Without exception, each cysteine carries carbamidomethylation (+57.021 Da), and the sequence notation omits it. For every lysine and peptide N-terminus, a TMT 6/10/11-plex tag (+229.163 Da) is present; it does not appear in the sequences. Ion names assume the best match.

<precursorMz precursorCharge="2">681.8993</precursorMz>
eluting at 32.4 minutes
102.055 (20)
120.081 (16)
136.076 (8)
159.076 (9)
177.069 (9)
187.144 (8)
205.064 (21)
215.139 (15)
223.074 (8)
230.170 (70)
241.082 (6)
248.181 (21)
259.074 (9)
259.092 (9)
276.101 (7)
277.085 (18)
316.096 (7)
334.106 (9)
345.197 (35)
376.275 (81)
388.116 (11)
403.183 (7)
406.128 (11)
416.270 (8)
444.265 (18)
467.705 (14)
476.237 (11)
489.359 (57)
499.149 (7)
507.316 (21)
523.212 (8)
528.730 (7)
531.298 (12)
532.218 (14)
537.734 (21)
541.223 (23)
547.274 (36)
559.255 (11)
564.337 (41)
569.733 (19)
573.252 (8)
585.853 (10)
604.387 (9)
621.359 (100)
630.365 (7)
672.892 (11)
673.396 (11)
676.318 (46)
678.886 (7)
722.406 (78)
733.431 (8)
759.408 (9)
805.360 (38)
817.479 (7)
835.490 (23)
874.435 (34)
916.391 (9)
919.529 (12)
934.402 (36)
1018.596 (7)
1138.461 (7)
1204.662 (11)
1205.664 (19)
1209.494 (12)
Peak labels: y1 +K = 376.275; y2 +L = 489.359; y3 +D = 604.387; y4 +E = 733.431; y6 +SV = 919.529; y7 +V = 1018.596; b1 +D = 345.197; b2 +V = 444.265; b3 +S = 531.298; b4 +V = 630.365; b5 +E = 759.408; b6 +D = 874.435; a2 = 416.270; parent-H2O 2+ = 672.892; imm E = 102.055; cleaved tag = 230.170; parent-H2O 2+ isotope = 673.396
Assignment: DVSVEDLK
How sure: almost certain
Competing matches: none found
Modified residues: only the fixed ones
Formula: C54[13C]8H105N11[15N]2O20
Precursor mass error: +2.4 ppm
Explained intensity: 33%
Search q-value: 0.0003
Taxon: Oceanidesulfovibrio marinus
Measured neutral mass: 1361.784 Da
Peptide ends: one end was not made by the enzyme
Order taken from the database: none

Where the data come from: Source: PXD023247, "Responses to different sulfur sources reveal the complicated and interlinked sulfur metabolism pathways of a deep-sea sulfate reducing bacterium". The origin of the sample is Oceanidesulfovibrio marinus. Conditions of this sample: run type: fraction series; strain: CS1; material: cells. Protein cleavage by trypsin. Run on Q Exactive Plus, fragmented with HCD.